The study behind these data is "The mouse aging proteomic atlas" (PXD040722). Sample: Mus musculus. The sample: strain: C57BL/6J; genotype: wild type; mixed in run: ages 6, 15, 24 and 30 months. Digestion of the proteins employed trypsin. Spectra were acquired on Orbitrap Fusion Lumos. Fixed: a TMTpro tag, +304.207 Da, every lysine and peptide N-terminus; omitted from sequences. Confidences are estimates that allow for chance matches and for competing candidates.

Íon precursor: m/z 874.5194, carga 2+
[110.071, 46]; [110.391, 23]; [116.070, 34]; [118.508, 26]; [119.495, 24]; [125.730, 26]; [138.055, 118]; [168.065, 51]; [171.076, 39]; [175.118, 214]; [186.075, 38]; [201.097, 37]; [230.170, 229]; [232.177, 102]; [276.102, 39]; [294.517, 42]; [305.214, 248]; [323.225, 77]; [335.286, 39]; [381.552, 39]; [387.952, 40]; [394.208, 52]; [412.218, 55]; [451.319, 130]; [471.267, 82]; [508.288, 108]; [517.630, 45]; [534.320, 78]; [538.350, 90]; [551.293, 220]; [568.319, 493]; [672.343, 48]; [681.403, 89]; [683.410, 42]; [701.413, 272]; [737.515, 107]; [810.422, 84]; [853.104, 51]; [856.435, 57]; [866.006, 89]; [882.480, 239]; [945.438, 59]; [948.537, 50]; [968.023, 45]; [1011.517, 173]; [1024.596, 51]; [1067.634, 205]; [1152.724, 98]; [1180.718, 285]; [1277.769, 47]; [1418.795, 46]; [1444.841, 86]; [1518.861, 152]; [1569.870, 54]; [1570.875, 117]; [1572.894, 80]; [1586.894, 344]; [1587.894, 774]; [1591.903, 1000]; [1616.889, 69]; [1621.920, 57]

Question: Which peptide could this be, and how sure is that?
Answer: KEGGSLPPQAR, probability 0.99

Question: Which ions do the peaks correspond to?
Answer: 175.12 y1; 305.21 cleaved tag; 394.21 int PPQA; 471.27 y4; 534.32 b5 2+; 551.29 y5-NH3; 568.32 y5; 681.40 y6; 737.52 b1; 866.01 precursor-NH3 2+; 882.48 y9; 1011.52 y10; 1067.63 b5; 1152.72 a6; 1180.72 b6; 1277.77 b7

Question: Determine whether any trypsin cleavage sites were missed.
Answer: The sequence shows 1: after K1.

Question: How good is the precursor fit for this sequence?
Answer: Using the theoretical m/z of 874.5192, one obtains an error of +0.3 ppm.